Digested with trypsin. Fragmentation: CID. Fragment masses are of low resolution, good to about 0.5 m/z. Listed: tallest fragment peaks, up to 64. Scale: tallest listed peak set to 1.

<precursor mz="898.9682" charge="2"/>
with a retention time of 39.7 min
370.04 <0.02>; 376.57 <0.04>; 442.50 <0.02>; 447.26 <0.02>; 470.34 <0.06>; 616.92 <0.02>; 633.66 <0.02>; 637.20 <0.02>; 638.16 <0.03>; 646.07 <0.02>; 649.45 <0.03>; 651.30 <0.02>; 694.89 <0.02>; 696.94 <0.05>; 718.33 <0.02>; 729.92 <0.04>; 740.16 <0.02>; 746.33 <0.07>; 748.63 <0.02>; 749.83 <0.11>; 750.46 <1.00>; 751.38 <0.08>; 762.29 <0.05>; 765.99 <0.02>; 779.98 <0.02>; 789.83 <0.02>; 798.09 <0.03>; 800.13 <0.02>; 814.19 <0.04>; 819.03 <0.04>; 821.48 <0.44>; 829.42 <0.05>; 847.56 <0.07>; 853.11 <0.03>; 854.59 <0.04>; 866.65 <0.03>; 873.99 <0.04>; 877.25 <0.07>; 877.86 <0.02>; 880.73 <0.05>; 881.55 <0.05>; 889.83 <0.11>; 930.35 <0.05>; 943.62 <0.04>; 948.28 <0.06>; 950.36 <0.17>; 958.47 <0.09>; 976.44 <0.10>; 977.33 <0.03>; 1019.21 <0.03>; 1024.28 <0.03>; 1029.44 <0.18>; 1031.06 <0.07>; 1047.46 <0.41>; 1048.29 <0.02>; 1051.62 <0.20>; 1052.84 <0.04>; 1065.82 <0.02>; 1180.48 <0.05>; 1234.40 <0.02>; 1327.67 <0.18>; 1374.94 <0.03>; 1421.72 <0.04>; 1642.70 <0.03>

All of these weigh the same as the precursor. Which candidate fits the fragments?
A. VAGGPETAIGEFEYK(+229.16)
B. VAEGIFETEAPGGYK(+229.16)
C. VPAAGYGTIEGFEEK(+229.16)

Chosen: B (VAEGIFETEAPGGYK(+229.16)).

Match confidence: 0.99
Marked peaks: 750.46: y5 | 821.48: y6 | 1047.46: b10 | 1051.62: y8 | 1327.67: y10 | 1029.44: b10-H2O | 950.36: y7 | 889.83: p-H2O 2+ | 749.83: y12 2+ | 976.44: b9 | 958.47: b9-H2O | 751.38: y5 isotope | 746.33: b7 | 847.56: b8 | 470.34: b5 | 1180.48: y9 | 829.42: b8-H2O | 1421.72: b14 | 977.33: b9 isotope | 1048.29: b10 isotope